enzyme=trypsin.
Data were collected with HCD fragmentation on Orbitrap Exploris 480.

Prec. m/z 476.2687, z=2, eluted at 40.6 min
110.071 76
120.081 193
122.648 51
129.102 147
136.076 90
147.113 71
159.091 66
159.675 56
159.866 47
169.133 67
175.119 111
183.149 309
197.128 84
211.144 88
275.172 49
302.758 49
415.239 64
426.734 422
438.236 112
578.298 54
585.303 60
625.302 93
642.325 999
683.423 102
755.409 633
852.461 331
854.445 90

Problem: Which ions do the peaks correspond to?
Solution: y5 (642.33) | y6 (755.41) | y7^2+ (426.73) | y7 (852.46) | int(PI-CO) (183.15) | imm F (120.08) | y1-H2O (129.10) | y3 (438.24) | y5-NH3 (625.30) | imm Y (136.08) | int(PI) (211.14) | b2 (197.13) | y1 (147.11) | a2 (169.13) | y4 (585.30) | int(PIGFY) (578.30) | y2 (275.17)

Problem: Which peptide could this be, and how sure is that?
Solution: VPIGFYQK [0.99]

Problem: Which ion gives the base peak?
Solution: mz=642.325; ion=y5; description=the last 5 residues (GFYQK), charge 1+